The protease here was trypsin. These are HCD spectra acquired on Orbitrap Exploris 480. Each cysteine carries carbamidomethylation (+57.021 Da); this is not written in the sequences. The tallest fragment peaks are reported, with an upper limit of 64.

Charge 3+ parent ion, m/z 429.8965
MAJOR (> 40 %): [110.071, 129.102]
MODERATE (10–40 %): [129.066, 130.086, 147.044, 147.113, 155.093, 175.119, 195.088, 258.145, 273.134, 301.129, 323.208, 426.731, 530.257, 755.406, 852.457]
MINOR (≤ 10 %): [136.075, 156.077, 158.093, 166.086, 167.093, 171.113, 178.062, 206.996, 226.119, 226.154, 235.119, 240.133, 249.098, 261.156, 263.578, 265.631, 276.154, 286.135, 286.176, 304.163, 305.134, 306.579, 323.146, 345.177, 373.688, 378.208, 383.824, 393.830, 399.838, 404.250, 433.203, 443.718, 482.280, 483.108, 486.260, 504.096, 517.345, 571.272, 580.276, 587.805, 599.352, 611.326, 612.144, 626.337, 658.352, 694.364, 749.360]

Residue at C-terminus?
R, arginine.

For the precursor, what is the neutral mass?
Result 1286.668 Da; calc: (m/z − 1.00728) × 3.

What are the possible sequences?
LGQHPPKPEER
ID confidence: firm

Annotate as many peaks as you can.
y1 at 175.119, y2 at 304.163, y3 at 433.203, y4 at 530.257, y4^2 at 265.631, y5 at 658.352, y6 at 755.406, y6^2 at 378.208, y7 at 852.457, y7^2 at 426.731, y10^2 at 587.805, b2 at 171.113, y1-NH3 at 158.093, y8-H2O^2 at 486.260, b5-H2O^2 at 258.145, internal GQH at 323.146, internal PPK at 323.208, immonium H at 110.071

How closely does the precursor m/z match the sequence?
The computed m/z is 429.8983; the error is therefore -4.2 ppm.

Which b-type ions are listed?
b2.

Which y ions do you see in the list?
y1, y2, y3, y4, y5, y6, y7 and y10.